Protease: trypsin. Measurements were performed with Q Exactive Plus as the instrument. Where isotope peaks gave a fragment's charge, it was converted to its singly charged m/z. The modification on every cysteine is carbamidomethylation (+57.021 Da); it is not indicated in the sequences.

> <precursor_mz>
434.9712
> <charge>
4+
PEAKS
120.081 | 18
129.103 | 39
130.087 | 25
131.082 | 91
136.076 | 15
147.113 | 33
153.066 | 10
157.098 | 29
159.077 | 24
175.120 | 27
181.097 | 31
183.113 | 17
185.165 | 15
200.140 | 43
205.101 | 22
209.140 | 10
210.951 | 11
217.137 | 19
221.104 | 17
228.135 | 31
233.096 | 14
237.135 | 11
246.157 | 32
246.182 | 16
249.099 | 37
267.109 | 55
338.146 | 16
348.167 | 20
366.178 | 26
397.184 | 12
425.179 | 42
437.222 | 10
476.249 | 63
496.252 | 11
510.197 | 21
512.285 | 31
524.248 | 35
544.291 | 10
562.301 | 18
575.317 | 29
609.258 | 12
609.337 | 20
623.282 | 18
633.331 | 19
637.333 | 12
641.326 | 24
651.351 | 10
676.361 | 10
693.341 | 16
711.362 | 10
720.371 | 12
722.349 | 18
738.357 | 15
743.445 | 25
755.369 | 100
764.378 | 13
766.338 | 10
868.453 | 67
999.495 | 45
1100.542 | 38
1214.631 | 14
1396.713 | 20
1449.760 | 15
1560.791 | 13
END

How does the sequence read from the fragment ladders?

The precursor ion at m/z 434.9712 carries charge 4+, so its neutral mass is 1735.856 Da.

Beginning at water plus a proton (19.018), read the y ions from the C-terminus:
y1 147.113: +128.095 = K
y2 246.182: +99.069 = V
y4 512.285: +266.103 = a gap (could be E + H, in either order)
y5 641.326: +129.041 = E
y6 755.369: +114.043 = N
y7 868.453: +113.084 = L/I
y8 999.495: +131.042 = M
y9 1100.542: +101.047 = T
y 1449.760: +349.218 = an unassigned stretch
From: last y ion; to: whole peptide (MH+); difference: 287.10 = an unassigned stretch

Stepping through the b ions from the N-terminus, beginning from a proton (1.007):
b2 159.077: +158.070 = a gap (could be A + S, or G + T, in either order)
b4 425.179: +266.102 = a gap (could be E + H, in either order)
b5 524.248: +99.069 = V
b6 637.333: +113.085 = L/I

Given the precursor mass, the b ion at 159.077 and the y ion at 1449.760 break bonds that are 129.03 apart: E
Given the precursor mass, the b ion at 425.179 and the y ion at 1449.760 break bonds that are 137.07 apart: H

That gives [158.070 Da]EHVLTMLNE[266.103 Da]VK; these steps do not settle the rest. Any L could be I.

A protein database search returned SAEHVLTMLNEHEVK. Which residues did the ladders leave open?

158.070 = SA (calculated 158.069)
266.103 = HE (calculated 266.102)
Whole peptide: calculated 1735.856 Da, measured 1735.856.

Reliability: 0.99
Ions assigned: 129.103 -> y1-H2O, 130.087 -> y1-NH3, 131.082 -> a2, 147.113 -> y1, 159.077 -> b2, 246.182 -> y2, 338.146 -> internal AEH, 348.167 -> internal EHV-H2O, 366.178 -> internal EHV, 397.184 -> a4, 425.179 -> b4, 496.252 -> a5, 510.197 -> internal NEHE, 512.285 -> y4, 524.248 -> b5, 609.337 -> a6, 637.333 -> b6, 641.326 -> y5, 720.371 -> b7-H2O, 755.369 -> y6, 868.453 -> y7, 999.495 -> y8, 1100.542 -> y9, 1449.760 -> y12, 1560.791 -> y13-H2O